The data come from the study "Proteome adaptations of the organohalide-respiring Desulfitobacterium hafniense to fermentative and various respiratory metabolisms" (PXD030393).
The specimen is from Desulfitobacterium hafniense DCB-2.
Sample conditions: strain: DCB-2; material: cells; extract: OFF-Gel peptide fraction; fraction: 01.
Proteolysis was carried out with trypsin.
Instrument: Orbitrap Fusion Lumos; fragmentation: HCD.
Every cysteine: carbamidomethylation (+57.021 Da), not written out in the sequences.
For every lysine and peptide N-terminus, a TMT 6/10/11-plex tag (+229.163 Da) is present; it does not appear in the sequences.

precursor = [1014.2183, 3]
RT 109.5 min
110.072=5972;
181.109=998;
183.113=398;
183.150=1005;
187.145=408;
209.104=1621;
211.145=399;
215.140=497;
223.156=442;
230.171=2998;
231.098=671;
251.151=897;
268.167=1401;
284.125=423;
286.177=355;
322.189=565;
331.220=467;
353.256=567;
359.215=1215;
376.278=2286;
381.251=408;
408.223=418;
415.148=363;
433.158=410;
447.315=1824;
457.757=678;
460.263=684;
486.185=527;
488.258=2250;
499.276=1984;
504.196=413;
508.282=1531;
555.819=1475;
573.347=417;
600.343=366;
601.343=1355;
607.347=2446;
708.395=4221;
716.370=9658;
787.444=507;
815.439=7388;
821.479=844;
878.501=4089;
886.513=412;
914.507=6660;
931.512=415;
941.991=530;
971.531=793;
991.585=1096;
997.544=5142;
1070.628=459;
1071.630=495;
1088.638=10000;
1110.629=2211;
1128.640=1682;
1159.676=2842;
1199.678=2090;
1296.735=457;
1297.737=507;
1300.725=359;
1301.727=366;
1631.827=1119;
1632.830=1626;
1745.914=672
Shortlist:
1. EEIDVVTIATESDLHAPIGITCAK (secure)
Mass error: +4.2 ppm
Intensity explained: 89%
Cleavages seen: 20 of 23
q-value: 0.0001
Protein's organism: Desulfitobacterium hafniense
Measured neutral mass: 3039.633 Da
Peak labels: 376.278 -> y1, 447.315 -> y2, 607.347 -> y3, 708.395 -> y4, 821.479 -> y5, 878.501 -> y6, 991.585 -> y7, 1088.638 -> y8, 1159.676 -> y9, 1296.735 -> y10, 359.215 -> b1, 488.258 -> b2, 601.343 -> b3, 716.370 -> b4, 815.439 -> b5, 914.507 -> b6, 1128.640 -> b8, 1199.678 -> b9, 1300.725 -> b10, 1631.827 -> b13, 1070.628 -> y8-H2O, 997.544 -> b7-H2O, 1110.629 -> b8-H2O, 331.220 -> a1, 460.263 -> a2, 573.347 -> a3, 787.444 -> a5, 886.513 -> a6, 181.109 -> int HA-CO, 183.150 -> int PI-CO, 187.145 -> int TI-CO, 209.104 -> int HA, 211.145 -> int PI, 215.140 -> int TI, 223.156 -> int LH-CO, 231.098 -> int TE, 251.151 -> int LH, 268.167 -> int PIG, 286.177 -> int TIA, 322.189 -> int LHA, 381.251 -> int PIGI, 433.158 -> int TESD, 110.072 -> immonium H, 230.171 -> cleaved tag, 1071.630 -> y8-H2O 13C, 1297.737 -> y10 13C, 1301.727 -> b10 13C, 1632.830 -> b13 13C